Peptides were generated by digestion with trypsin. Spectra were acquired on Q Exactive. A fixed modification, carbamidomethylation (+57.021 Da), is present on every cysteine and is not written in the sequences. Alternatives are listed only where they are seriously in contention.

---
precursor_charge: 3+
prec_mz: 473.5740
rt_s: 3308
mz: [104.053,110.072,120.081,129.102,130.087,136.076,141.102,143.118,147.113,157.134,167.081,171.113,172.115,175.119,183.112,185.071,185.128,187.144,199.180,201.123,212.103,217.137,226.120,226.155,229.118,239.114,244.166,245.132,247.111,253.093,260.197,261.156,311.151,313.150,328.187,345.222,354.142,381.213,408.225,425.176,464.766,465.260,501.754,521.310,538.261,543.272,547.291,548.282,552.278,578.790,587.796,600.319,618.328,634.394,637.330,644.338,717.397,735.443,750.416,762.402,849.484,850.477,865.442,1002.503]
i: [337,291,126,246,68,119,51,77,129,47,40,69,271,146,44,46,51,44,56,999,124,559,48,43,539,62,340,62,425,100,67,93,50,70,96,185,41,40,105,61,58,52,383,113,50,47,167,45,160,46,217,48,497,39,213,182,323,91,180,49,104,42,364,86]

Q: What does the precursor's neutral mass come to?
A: 1417.700 Da = 3 × (m/z − 1.00728).

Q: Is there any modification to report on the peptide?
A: The answer is no.

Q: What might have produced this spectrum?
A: MLATHDLYEGIR
Est. probability: 99%
Alternatives: n/a

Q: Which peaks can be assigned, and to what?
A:
104.053 → imm(M)
110.072 → imm(H)
136.076 → imm(Y)
175.119 → y1
217.137 → a2
245.132 → b2
345.222 → y3
354.142 → int(THD)
425.176 → int(ATHD)
501.754 → y8++
543.272 → y9-H2O++
552.278 → y9++
578.790 → y10-H2O++
587.796 → y10++
637.330 → y5
644.338 → y11++
750.416 → y6
865.442 → y7
1002.503 → y8

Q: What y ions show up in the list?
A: y1, y3, y5, y6, y7, y8, y9, y10 and y11.

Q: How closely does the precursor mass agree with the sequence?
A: We calculate m/z 473.5747, so the error is -1.6 ppm.

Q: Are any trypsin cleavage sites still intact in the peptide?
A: Missed sites: 0.